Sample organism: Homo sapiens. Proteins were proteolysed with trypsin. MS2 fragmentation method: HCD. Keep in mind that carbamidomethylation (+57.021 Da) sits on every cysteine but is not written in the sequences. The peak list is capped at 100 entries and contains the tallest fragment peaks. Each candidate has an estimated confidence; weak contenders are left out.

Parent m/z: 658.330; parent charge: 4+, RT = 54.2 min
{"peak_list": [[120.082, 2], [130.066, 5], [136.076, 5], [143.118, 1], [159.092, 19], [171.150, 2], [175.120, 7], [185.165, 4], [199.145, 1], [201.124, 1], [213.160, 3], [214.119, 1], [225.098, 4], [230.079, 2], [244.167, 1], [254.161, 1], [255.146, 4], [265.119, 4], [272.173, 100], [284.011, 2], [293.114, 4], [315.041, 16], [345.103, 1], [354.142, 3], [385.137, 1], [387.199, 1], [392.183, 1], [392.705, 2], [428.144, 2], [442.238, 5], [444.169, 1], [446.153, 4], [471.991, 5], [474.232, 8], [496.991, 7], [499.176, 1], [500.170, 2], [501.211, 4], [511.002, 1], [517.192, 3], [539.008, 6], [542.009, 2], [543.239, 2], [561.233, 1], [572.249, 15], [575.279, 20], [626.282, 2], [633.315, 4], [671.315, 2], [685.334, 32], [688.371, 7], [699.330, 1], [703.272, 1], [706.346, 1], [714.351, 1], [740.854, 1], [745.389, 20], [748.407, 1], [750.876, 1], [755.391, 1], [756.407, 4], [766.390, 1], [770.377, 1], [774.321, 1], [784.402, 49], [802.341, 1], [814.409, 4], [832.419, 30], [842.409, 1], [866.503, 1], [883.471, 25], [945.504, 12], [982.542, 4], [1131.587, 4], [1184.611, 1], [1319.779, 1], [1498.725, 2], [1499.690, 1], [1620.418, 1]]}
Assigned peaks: 175.120 y1 +R; 272.173 y2 +P; 387.199 y3 +D; 474.232 y4 +S; 575.279 y5 +T; 688.371 y6 +L; 745.389 y7 +G; 832.419 y8 +S; 945.504 y9 +L; 1131.587 y10 +W; 225.098 b2 +SH; 354.142 b3 +E; 501.211 b4 +F; 572.249 b5 +A; 685.334 b6 +L; 784.402 b7 +V; 392.705 b7^2; 883.471 b8 +V; 442.238 b8^2; 982.542 b9 +V; 714.351 b13^2; 1498.725 b14 +A; 254.161 y2-H2O; 255.146 y2-NH3; 814.409 y8-H2O; 1184.611 y11-H2O; 766.390 b7-H2O; 740.854 b14-H2O^2; 756.407 a7; 171.150 internal VV-CO; 185.165 internal LV-CO; 199.145 internal VV; 201.124 internal LS; 213.160 internal LV; 214.119 internal VN; 230.079 internal ND; 345.103 internal NDD; 446.153 internal NDDT; 120.082 F immonium; 159.092 W immonium
What it could be:
1. SHEFALVVVNDDTAWLSGLTSDPR via the M+1 peak (prob. 0.90)
Modified residues: none | Elemental formula: C116H177N31O39 | Calculated mass: 2628.2820 Da | Explained intensity: 81% | Bond coverage: 19 of 23 | From protein: BRISC and BRCA1-A complex member 1 (BABAM1, Q9NWV8) | Location: 141-164 | Order not shown by the fragments: S1-H2, N10-T13